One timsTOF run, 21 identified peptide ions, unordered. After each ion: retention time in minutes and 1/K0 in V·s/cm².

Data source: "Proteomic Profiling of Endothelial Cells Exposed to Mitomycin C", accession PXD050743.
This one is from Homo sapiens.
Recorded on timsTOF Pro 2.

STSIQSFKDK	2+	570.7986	10.6	0.908
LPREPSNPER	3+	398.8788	9.1	0.743
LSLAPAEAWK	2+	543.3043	36.2	0.863
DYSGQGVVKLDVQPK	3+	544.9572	26.3	0.883
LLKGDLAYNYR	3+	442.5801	21.6	0.758
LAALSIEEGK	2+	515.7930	25.2	0.868
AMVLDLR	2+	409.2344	31.3	0.804
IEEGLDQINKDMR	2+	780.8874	23.4	1.067
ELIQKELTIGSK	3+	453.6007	25.0	0.753
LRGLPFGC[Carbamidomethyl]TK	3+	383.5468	25.4	0.689
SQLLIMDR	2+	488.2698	29.6	0.845
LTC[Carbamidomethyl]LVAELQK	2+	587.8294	33.4	0.914
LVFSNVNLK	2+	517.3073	34.1	0.863
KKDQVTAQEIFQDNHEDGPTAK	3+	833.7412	18.4	0.956
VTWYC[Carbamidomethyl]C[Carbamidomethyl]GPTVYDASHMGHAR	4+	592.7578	30.3	0.860
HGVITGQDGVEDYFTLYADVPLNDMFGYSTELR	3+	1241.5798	61.9	1.166
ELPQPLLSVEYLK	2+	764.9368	55.3	1.043
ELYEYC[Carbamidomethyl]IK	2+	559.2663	24.3	0.898
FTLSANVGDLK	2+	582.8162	36.5	0.910
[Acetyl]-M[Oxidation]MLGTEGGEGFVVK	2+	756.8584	44.8	1.066
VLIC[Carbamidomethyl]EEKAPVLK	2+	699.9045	25.2	1.029